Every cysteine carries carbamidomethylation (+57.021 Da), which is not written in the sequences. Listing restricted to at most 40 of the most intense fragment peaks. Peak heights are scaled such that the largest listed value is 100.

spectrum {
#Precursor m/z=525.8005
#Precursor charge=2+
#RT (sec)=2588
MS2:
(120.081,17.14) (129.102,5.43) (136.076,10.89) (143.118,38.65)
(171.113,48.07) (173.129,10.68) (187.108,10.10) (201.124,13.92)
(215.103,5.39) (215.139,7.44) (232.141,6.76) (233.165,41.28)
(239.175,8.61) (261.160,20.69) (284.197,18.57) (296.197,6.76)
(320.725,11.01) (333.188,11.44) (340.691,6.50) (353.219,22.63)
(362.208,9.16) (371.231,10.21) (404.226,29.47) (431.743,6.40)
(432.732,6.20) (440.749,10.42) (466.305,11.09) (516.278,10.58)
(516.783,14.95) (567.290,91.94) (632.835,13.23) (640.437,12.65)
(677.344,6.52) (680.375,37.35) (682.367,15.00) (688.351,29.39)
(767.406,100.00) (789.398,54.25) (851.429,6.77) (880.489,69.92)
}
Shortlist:
1) AVLSLYATGR | firm, 99%
Modifications: none
Formula: C47H79N13O14
Error: -0.5 ppm
Bonds covered: 7 of 9
Order not shown by the fragments: A1-V2, G9-R10
Annotated peaks: 136.08 = Imm-Y, 143.12 = a2, 171.11 = b2, 173.13 = int(LS-28), 201.12 = int(LS), 232.14 = y2, 284.20 = b3, 333.19 = y3, 340.69 = y6^2, 353.22 = b4-18, 371.23 = b4, 404.23 = y4, 431.74 = y8-18^2, 440.75 = y8^2, 466.31 = b5-18, 567.29 = y5, 680.38 = y6, 767.41 = y7, 880.49 = y8

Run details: Source organism: Homo sapiens. Fragmentation: HCD.